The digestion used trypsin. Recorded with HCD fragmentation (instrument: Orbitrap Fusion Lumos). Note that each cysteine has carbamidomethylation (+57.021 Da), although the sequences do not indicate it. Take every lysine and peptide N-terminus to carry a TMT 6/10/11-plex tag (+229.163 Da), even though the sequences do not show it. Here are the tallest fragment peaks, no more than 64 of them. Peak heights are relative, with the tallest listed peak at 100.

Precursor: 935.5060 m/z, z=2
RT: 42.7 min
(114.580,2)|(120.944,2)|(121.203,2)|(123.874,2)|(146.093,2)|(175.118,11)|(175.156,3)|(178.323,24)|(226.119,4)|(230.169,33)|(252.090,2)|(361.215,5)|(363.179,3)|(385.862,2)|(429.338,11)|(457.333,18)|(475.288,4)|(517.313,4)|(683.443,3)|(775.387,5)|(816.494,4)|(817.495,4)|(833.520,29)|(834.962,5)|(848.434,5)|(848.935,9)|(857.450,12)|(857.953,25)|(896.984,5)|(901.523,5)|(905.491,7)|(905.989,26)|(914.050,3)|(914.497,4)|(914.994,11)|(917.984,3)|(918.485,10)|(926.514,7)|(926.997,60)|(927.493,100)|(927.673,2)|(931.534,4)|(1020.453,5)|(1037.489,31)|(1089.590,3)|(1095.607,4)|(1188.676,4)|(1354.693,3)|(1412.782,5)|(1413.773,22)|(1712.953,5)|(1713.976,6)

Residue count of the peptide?
The peptide is 11 residues long.

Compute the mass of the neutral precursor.
1868.997 Da, obtained as 2 × (m/z − 1.00728).

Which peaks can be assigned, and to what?
- 175.118: y1
- 230.169: intact tag
- 361.215: b1
- 363.179: y3
- 517.313: b2
- 775.387: b4
- 816.494: y5-NH3
- 833.520: y5
- 926.514: precursor-H2O++
- 926.997: precursor-NH3++
- 927.493: precursor-NH3++ isotope
- 931.534: y6-NH3
- 1020.453: b6-NH3
- 1037.489: b6
- 1095.607: y7

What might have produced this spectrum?
MREEFDKIGMR (99%)

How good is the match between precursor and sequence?
Theoretical m/z = 935.5076, thus error = -1.7 ppm.

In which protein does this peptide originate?
Cleavage and polyadenylation specificity factor subunit 5 (NUDT21, O43809), residues 67 to 77.

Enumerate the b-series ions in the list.
b1, b2, b4 and b6.

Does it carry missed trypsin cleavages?
Uncut after R2 and K7; total 2.